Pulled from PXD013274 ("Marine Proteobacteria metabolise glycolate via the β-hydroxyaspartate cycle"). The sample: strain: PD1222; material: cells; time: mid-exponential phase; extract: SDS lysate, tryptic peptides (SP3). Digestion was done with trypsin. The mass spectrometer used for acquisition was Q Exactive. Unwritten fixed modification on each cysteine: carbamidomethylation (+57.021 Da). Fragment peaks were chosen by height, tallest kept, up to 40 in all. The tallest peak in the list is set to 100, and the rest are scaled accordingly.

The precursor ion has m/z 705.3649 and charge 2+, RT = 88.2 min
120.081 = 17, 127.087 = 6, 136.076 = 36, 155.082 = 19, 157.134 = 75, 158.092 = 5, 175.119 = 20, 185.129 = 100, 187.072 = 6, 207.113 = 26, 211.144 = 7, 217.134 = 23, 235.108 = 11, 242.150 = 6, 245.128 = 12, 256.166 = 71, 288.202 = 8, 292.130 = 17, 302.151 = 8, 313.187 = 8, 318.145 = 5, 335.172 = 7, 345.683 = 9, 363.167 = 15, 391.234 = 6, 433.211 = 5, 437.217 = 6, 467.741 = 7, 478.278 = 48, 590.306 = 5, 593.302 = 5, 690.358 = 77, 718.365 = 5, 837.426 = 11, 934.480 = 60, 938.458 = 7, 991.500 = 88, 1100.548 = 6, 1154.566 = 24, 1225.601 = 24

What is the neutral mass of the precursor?
1408.715 Da, i.e. (m/z − 1.00728) × 2.

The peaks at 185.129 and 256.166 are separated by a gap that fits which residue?
The peaks are 71.037 apart, matching alanine (A) with residue mass 71.037.

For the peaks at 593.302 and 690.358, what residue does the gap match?
The observed gap, 97.056, agrees with the residue mass of proline (P), 97.053.

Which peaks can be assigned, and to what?
  175.119 y1
  478.278 y4
  593.302 y5
  690.358 y6
  345.683 y6 2+
  837.426 y7
  934.480 y8
  467.741 y8 2+
  991.500 y9
  1154.566 y10
  1225.601 y11
  185.129 b2
  256.166 b3
  158.092 y1-NH3
  157.134 a2
  127.087 internal GP-CO
  155.082 internal GP
  207.113 internal AY-CO
  217.134 internal PF-CO
  235.108 internal AY
  245.128 internal PF
  292.130 internal AYG
  302.151 internal GPF
  318.145 internal YGP
  120.081 Imm-F
  136.076 Imm-Y

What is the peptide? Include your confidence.
AIAYGPFPDGFVR
Assignment confidence: secure